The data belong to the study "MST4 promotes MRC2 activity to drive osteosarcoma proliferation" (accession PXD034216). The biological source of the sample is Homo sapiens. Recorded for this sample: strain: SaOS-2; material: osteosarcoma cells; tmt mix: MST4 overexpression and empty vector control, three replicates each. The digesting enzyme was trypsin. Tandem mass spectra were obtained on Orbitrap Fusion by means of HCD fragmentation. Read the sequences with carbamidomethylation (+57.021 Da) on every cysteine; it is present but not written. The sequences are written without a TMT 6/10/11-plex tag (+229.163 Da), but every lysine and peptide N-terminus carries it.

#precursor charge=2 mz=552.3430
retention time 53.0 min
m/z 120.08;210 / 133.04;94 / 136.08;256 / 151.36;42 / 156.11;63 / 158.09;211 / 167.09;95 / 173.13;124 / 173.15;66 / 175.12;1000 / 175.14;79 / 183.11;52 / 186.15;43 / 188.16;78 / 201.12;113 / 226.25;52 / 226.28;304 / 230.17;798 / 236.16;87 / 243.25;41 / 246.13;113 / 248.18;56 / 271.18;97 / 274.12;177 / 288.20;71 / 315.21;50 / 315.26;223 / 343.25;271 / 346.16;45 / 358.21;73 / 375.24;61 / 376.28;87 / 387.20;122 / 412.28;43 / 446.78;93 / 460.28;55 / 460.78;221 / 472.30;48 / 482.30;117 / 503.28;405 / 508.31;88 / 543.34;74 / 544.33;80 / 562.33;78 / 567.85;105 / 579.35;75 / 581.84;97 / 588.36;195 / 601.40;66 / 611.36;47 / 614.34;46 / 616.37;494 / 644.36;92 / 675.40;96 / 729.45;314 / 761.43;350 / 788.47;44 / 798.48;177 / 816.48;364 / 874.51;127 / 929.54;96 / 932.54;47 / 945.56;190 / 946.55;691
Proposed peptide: ICLLSLR
Assignment confidence: 95%
Modifications: only the fixed ones
Chemical formula: C46[13C]4H91N12[15N]O12S
Precursor mass error: -1.9 ppm
Explained intensity: 59%
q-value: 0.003
From protein: Protein PALS1 (PALS1, Q8N3R9)
Position in protein: 572-578
Measured neutral mass: 1102.671 Da
Order not fixed by the main ion series: none
Matched peaks: 133.04 = imm. C(cam), 158.09 = y1-NH3, 173.13 = internal LS-CO, 175.12 = y1, 183.11 = internal LS-H2O, 201.12 = internal LS, 230.17 = intact tag, 246.13 = internal CL-CO, 271.18 = y2-NH3, 274.12 = internal CL, 288.20 = y2, 315.26 = a1, 343.25 = b1, 358.21 = y3-NH3, 375.24 = y3, 387.20 = internal CLL, 503.28 = b2, 543.34 = precursor-H2O++, 588.36 = a3, 601.40 = y5, 616.37 = b3, 729.45 = b4, 761.43 = y6, 798.48 = b5-H2O, 816.48 = b5